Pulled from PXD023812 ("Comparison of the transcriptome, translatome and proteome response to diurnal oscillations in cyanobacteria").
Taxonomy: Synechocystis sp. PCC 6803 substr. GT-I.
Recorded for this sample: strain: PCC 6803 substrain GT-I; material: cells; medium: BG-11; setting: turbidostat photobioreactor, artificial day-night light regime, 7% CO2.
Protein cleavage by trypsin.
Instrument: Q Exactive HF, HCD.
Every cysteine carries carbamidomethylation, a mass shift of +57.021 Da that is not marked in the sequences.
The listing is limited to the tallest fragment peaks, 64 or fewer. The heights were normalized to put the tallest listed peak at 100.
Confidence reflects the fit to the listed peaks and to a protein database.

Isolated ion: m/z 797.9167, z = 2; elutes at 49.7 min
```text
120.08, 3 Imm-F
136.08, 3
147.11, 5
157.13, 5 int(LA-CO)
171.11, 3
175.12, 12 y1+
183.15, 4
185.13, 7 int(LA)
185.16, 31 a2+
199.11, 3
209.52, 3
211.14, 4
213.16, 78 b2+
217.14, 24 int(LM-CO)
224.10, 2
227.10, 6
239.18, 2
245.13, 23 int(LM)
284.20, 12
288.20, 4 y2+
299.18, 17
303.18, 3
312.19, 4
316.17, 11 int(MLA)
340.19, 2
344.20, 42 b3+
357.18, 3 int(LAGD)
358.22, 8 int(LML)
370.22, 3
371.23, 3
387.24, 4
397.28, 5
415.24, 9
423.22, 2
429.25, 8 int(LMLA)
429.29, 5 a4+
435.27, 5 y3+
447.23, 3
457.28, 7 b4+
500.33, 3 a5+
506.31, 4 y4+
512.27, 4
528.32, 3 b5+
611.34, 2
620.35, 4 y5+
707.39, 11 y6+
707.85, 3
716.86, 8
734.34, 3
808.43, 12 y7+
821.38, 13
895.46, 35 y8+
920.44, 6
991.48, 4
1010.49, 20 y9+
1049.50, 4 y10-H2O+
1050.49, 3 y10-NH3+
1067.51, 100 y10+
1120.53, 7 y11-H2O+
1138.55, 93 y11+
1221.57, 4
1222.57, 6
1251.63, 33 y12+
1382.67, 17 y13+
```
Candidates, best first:
- VLMLAGDSTSNAFIR (99%)
Modified residues: none
Chemical formula: C69H115N19O22S
Monoisotopic mass: 1593.8185 Da
Precursor error: +0.2 ppm
Protein match: Sll0585 protein (sll0585, Q55865)
Precursor neutral mass: 1593.819 Da